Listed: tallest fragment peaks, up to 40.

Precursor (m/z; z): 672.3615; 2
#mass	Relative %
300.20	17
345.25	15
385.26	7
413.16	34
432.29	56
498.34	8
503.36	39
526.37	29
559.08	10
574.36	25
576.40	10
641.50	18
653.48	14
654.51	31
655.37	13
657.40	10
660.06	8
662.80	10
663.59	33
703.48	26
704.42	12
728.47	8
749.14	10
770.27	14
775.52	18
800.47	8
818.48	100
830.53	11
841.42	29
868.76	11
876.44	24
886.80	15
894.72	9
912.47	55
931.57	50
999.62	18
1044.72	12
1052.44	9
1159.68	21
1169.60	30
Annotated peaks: 300.20 (b3), 345.25 (y3), 385.26 (a4), 413.16 (b4), 432.29 (y4), 498.34 (a5), 503.36 (y5), 526.37 (b5), 574.36 (y6), 641.50 (b6), 663.59 (parent-H2O^2+), 703.48 (y7), 704.42 (y7 isotope), 800.47 (y8-H2O), 818.48 (y8), 841.42 (b8), 912.47 (b9), 931.57 (y9), 999.62 (b10), 1044.72 (y10), 1159.68 (y11), 1169.60 (b12)
Interpretation: AIDLIDEAASAVR
Conf.: near certain
Runners-up: none
Molecular formula: C57H98N16O21; Monoisotopic mass: 1342.7092 Da; Share of listed intensity explained: 73%; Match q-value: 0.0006; Taxon: Butyrivibrio fibrisolvens

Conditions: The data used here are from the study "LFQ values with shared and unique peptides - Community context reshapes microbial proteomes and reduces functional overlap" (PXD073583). Sample conditions: medium: YCFA medium. The digestion used trypsin. The data were collected using CID fragmentation. The fragment scans are low resolution (about ±0.5 m/z).